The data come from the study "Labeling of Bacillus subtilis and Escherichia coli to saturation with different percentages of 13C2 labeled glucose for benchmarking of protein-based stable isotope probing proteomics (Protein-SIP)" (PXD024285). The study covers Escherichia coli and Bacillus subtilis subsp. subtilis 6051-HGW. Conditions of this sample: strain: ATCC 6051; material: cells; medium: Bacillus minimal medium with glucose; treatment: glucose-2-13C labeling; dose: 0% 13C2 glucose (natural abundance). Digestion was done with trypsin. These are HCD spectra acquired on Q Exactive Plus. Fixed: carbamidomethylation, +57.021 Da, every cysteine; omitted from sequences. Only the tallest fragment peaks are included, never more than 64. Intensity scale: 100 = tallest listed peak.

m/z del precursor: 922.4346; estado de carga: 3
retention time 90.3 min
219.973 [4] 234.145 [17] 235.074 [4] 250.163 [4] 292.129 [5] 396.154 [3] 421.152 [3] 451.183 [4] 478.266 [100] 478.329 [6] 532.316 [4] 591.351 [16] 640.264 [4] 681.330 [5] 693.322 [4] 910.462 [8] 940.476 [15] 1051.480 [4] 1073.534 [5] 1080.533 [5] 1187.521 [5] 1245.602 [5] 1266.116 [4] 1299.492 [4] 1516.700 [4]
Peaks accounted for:
234.145: y2
292.129: int YQ
451.183: int YTAD
478.266: y4
591.351: y5
910.462: b9
940.476: y8
1073.534: b10
1245.602: b12
1516.700: b15-H2O
Candidate: ITDGSHTVVYTADSSYQDSFIPFSK
Reliability: very likely
Molecular formula: C124H181N29O43
Precursor mass error: -1.7 ppm
Organism: Bacillus subtilis
Measured neutral mass: 2764.282 Da
Order not shown by the fragments: I1-V9, T11-A12, D13-Q17, D18-F20, P22-F23, S24-K25